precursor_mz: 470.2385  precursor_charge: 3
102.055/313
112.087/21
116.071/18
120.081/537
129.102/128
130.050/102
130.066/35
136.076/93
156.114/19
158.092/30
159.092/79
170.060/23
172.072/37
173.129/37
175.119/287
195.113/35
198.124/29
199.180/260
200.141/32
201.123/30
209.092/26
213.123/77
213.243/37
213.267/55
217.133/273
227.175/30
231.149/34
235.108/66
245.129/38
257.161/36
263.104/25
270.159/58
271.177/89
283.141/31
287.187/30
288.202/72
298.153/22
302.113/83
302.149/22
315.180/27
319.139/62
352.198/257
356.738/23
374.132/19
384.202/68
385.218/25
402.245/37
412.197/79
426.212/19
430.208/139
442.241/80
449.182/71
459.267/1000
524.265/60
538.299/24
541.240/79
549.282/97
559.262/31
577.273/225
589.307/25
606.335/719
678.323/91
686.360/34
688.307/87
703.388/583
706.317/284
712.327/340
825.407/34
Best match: KWDFEPFGNIR - 99%
PTMs: none
Monoisotopic mass: 1407.6935 Da
Explained intensity: 76%
Bond coverage: 9 of 10
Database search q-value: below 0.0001
Observed mass: 1407.694 Da
Order taken from the database: K1-W2
Fragment assignments: 175.119 y1 +R | 288.202 y2 +I | 402.245 y3 +N | 459.267 y4 +G | 606.335 y5 +F | 703.388 y6 +P | 352.198 y6++ | 315.180 b2 +KW | 158.092 b2++ | 430.208 b3 +D | 577.273 b4 +F | 706.317 b5 +E | 271.177 y2-NH3 | 385.218 y3-NH3 | 442.241 y4-NH3 | 589.307 y5-NH3 | 686.360 y6-NH3 | 298.153 b2-NH3 | 412.197 b3-H2O | 559.262 b4-H2O | 688.307 b5-H2O | 287.187 a2 | 549.282 a4 | 678.323 a5 | 172.072 internal GN | 217.133 internal PF-CO | 235.108 internal DF-CO | 245.129 internal PF | 263.104 internal DF | 302.113 internal WD | 302.149 internal PFG | 319.139 internal FGN | 449.182 internal WDF | 102.055 E immonium | 112.087 R-NH3 immonium | 120.081 F immonium | 159.092 W immonium

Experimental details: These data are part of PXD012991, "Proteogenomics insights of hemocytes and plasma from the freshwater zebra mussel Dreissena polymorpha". Sample source (organism): Dreissena polymorpha. Proteins were digested with trypsin. The measurements were made on Q Exactive.